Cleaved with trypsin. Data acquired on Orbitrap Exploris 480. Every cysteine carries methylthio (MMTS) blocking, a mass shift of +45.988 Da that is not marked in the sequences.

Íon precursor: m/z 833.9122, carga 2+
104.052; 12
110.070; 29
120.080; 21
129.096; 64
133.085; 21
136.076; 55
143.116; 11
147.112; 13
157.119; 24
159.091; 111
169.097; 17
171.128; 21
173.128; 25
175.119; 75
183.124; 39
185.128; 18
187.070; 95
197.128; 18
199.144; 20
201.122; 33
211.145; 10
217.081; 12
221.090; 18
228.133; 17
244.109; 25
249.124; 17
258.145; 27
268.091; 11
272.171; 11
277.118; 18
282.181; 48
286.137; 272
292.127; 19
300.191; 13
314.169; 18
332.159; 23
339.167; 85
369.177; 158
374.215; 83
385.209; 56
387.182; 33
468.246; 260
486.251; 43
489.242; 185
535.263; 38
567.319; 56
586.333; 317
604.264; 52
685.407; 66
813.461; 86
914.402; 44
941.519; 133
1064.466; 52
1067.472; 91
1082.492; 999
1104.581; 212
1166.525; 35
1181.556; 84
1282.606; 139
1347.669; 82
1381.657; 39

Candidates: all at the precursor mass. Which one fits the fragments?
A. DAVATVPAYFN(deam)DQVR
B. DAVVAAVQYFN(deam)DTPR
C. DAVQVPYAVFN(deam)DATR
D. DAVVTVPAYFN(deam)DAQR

Candidate D. Matches (b and y ions) = 4 for A, 7 for B, 4 for C and 13 for D.

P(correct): 90%
Ion assignments:
120.080 F immonium
136.076 Y immonium
169.097 int PA
173.128 int VT-CO
175.119 y(1)
187.070 b(2)
197.128 int VP
199.144 int VV
201.122 int VT
258.145 a(3)
282.181 int VVT-H2O
286.137 b(3)
300.191 int VVT
332.159 int PAY
374.215 y(3)
385.209 b(4)
468.246 b(5)-H2O
486.251 b(5)
489.242 y(4)
567.319 b(6)-H2O
604.264 y(5)
914.402 y(7)
1064.466 y(9)-H2O
1082.492 y(9)
1181.556 y(10)
1282.606 y(11)
1381.657 y(12)